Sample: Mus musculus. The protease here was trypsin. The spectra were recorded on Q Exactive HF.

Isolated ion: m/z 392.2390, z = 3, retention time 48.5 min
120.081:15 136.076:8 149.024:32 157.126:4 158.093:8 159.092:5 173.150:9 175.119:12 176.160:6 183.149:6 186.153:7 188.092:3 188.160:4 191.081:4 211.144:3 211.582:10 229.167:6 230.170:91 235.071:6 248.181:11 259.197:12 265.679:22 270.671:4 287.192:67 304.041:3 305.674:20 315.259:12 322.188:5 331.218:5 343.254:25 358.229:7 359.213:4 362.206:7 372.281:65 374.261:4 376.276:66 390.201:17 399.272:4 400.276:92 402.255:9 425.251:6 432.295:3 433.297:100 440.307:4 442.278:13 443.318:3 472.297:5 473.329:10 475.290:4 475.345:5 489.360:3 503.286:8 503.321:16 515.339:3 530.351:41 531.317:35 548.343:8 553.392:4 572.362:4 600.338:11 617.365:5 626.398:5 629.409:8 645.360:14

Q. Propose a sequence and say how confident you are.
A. [TMT6plex]-GLMNPGK[TMT6plex] (prob. 0.99)

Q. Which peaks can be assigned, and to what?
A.
y2+: 433.297
b2+: 400.276
whole tag: 230.170
b1+: 287.192
y1+: 376.276
a2+: 372.281
y3+: 530.351
b3+: 531.317
y3++: 265.679
a3+: 503.321
b4+: 645.360
a1+: 259.197
a4+: 617.365

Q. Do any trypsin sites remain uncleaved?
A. The peptide contains none.

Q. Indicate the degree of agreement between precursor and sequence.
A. The computed m/z is 392.2388; the error is therefore +0.5 ppm.

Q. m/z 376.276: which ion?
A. The peak at m/z 376.276 is assigned to y1+, which represents the last residue (K), charge 1+.

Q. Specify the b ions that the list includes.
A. b1, b2, b3 and b4.